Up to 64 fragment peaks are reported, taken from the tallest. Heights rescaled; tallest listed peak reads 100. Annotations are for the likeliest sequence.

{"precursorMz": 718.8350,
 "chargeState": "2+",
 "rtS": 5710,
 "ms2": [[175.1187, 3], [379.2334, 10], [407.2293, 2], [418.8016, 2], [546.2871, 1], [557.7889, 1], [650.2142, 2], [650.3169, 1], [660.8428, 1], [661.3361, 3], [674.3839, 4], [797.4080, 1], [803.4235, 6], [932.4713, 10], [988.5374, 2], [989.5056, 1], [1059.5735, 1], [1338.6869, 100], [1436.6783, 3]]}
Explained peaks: 175.12 -> y1 +R, 546.29 -> y4 +EIE, 674.38 -> y5 +K, 803.42 -> y6 +E, 932.47 -> y7 +E, 557.79 -> y9-H3PO4++, 407.23 -> b4-H3PO4
Leading candidate: (-17.03)-QIS(+79.97)IEEKEIER
Confidence: 0.99
Alternative assignments: none
PTMs: cyclisation to pyroglutamate on the N-terminus and phosphorylation on S3
Formula: C58H98N15O25P
Error: -2.9 ppm
Matched intensity: 17%
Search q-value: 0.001
Measured neutral mass: 1435.655 Da
Order taken from the database: Q1-I4, E8-E10

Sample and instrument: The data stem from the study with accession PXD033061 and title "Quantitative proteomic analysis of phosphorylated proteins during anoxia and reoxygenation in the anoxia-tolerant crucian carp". The origin of the sample is Carassius carassius. Conditions of this sample: material: brain; extract: phosphopeptides (TiO2 enrichment). Digest: trypsin. Recorded on Q Exactive.